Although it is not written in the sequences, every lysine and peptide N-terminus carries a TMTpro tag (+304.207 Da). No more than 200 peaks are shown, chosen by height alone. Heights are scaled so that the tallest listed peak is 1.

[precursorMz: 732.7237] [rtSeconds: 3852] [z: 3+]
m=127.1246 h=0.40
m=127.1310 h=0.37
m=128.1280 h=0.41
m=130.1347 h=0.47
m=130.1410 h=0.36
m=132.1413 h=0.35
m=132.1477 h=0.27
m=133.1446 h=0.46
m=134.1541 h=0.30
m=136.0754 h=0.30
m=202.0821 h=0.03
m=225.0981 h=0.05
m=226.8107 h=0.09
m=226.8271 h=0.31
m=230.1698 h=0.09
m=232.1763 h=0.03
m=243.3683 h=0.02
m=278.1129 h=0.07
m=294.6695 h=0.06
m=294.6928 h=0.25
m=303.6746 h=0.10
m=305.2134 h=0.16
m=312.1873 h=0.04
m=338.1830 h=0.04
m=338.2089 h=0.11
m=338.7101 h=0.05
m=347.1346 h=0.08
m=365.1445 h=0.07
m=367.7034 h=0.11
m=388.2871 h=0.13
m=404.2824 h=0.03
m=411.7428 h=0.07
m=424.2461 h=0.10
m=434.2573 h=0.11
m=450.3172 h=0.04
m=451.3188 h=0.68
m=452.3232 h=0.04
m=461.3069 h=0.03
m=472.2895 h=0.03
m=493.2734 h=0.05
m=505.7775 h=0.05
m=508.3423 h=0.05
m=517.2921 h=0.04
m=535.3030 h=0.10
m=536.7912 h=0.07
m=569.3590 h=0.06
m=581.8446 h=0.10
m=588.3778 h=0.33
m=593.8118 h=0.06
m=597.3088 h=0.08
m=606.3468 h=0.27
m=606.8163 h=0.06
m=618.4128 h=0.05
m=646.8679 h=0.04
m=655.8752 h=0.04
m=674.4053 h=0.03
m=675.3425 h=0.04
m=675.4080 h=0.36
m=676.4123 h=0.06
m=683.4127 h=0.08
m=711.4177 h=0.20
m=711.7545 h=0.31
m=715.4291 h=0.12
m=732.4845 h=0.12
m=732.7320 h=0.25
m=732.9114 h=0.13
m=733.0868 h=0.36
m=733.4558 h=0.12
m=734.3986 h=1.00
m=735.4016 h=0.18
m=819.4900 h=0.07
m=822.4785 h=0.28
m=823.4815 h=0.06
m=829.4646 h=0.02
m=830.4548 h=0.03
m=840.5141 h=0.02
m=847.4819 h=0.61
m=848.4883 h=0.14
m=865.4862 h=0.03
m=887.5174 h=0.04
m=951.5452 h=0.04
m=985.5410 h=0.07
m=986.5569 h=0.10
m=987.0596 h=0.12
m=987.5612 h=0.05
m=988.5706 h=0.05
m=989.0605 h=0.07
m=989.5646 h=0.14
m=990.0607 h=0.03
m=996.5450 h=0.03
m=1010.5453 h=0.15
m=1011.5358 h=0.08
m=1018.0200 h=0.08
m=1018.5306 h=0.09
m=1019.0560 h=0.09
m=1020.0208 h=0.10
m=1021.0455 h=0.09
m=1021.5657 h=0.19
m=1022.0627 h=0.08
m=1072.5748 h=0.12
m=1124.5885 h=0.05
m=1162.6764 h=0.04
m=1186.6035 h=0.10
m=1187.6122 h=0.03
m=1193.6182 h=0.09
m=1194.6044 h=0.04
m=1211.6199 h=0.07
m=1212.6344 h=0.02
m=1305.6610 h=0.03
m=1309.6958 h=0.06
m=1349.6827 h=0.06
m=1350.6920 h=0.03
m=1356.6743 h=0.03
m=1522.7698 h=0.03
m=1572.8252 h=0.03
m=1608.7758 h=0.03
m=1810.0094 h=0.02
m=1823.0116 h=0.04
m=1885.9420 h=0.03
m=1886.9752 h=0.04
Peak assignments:
451.3188: y1
588.3778: y2
294.6928: y2 2+
675.4080: y3
338.2089: y3 2+
822.4785: y4
411.7428: y4 2+
985.5410: y5
493.2734: y5 2+
1072.5748: y6
536.7912: y6 2+
593.8118: y7 2+
1349.6827: y8
675.3425: y8 2+
434.2573: b1
535.3030: b2
606.3468: b3
734.3986: b4
847.4819: b5
1010.5453: b6
1124.5885: b7
1211.6199: b8
1608.7758: b11
517.2921: b2-H2O
829.4646: b5-H2O
830.4548: b5-NH3
1193.6182: b8-H2O
1194.6044: b8-NH3
1356.6743: b9-H2O
819.4900: a5
202.0821: internal NS
225.0981: internal SH
278.1129: internal YN
347.1346: internal YNS-H2O
365.1445: internal YNS
136.0754: imm(Y)
305.2134: intact tag
127.1246: tag reporter
127.1310: tag reporter
128.1280: tag reporter
130.1347: tag reporter
130.1410: tag reporter
132.1413: tag reporter
132.1477: tag reporter
133.1446: tag reporter
134.1541: tag reporter
338.7101: y3 2+ isotope
452.3232: y1 isotope
676.4123: y3 isotope
735.4016: b4 isotope
823.4815: y4 isotope
848.4883: b5 isotope
1350.6920: y8 isotope
Shortlist:
1. ETAQIYNSYFSHK - confident
Mods: only the fixed ones; Precursor error: -0.7 ppm; Share of listed intensity explained: 65%; Cleavages seen: 12 of 12; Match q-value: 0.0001; Measured neutral mass: 2195.149 Da

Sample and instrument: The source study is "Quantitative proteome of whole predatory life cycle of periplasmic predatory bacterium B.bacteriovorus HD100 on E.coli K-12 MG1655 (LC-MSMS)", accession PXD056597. Sample organism: Bdellovibrio bacteriovorus HD100. Protease: trypsin. What were the spectra measured on? Orbitrap Fusion Lumos.